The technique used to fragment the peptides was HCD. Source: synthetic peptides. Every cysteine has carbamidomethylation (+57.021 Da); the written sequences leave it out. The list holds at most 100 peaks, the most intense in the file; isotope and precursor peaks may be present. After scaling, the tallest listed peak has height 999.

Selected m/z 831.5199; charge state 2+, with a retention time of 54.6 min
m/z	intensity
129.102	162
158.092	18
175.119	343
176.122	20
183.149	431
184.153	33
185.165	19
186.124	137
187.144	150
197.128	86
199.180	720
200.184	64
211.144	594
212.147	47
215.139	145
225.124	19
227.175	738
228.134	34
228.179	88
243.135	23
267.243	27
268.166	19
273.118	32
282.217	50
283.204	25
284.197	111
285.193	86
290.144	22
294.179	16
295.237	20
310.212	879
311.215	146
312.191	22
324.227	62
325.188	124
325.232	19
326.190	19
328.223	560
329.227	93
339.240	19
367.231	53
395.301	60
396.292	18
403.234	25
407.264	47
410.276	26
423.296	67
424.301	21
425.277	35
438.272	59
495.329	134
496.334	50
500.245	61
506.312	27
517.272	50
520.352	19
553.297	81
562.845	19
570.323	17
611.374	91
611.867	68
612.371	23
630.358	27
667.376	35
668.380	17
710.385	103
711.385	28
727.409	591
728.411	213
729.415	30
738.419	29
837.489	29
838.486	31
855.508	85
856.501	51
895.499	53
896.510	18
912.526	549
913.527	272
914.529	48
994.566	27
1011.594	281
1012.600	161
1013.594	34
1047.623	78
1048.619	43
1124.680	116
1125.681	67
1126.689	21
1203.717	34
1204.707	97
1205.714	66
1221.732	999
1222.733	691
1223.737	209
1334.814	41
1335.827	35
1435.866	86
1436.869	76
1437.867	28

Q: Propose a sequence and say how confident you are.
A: {"LITLPLVGKPLNLDR": 0.99}

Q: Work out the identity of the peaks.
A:
ion	m/z
y1-NH3	158.092
y1	175.119
y1 iso1	176.122
int LP-CO	183.149
int LP-CO iso1	184.153
int GK	186.124
int IT-CO	187.144
int IT-H2O	197.128
a2	199.180
a2 iso1	200.184
int LP	211.144
int LP iso1	212.147
int IT	215.139
b2	227.175
int LN	228.134
b2 iso1	228.179
y2-NH3	273.118
int VGK	285.193
y2	290.144
int TLP-H2O	294.179
b3-H2O	310.212
b3-H2O iso1	311.215
int TLP	312.191
int LPL	324.227
int PLN	325.188
int LPL iso1	325.232
int PLN iso1	326.190
b3	328.223
b3 iso1	329.227
int KPL	339.240
int PLVG	367.231
y3	403.234
b4-H2O	423.296
b4-H2O iso1	424.301
int ITLP	425.277
int PLNL	438.272
int PLVGK	495.329
int PLVGK iso1	496.334
y4-NH3	500.245
y4	517.272
b5-H2O	520.352
int PLNLD	553.297
y10²⁺	562.845
y11²⁺	611.374
y5	630.358
y6-NH3	710.385
y6-NH3 iso1	711.385
y6	727.409
y6 iso1	728.411
y6 iso2	729.415
y7-H2O	837.489
y7-NH3	838.486
y7	855.508
y8-NH3	895.499
y8-NH3 iso1	896.510
y8	912.526
y8 iso1	913.527
y8 iso2	914.529
y9-NH3	994.566
y9	1011.594
y9 iso1	1012.600
y10	1124.680
y10 iso1	1125.681
y10 iso2	1126.689
y11-H2O	1203.717
y11-NH3	1204.707
y11-NH3 iso1	1205.714
y11	1221.732
y11 iso1	1222.733
y11 iso2	1223.737
y12	1334.814
y12 iso1	1335.827
y13	1435.866
y13 iso1	1436.869
y13 iso2	1437.867

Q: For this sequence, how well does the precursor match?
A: The error is +0.8 ppm, given a calculated m/z of 831.5193.

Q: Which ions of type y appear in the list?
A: y1, y2, y3, y4, y5, y6, y7, y8, y9, y10, y11, y12 and y13.

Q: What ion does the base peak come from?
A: That peak, m/z 1221.732, is y11: the last 11 residues (PLVGKPLNLDR), charge 1+.

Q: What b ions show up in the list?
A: b2 and b3.